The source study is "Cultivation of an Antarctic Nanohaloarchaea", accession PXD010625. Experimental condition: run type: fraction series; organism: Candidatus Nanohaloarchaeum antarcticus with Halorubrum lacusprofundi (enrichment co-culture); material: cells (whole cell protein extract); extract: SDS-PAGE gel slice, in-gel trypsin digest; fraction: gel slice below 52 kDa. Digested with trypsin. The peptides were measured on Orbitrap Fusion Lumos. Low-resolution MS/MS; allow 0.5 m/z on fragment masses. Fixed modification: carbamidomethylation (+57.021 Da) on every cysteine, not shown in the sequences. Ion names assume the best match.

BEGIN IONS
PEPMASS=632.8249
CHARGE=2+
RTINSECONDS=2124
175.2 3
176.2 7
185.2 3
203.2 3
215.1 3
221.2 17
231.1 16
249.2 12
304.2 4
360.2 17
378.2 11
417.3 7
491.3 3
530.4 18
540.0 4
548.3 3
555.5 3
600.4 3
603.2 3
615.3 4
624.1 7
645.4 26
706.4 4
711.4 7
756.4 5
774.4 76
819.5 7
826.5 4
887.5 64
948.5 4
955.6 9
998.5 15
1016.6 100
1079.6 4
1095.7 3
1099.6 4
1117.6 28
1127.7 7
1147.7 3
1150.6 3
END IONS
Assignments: y1 (175.2), a2 (221.2), b2-H2O (231.1), b2 (249.2), y2 (304.2), b3-H2O (360.2), b3 (378.2), y3 (417.3), b4 (491.3), y4 (530.4), precursor-H2O^2 (624.1), y5 (645.4), y6-H2O (756.4), y6 (774.4), y7 (887.5), y8-H2O (998.5), y8 (1016.6), y9-H2O (1099.6), y9 (1117.6)
Best candidate: FTEIEDLIER
Reliability: 0.99
Other possibilities: nothing close
Theoretical neutral mass: 1263.6347 Da
Error: +0.4 ppm
Matched intensity: 83%
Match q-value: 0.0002
Measured neutral mass: 1263.635 Da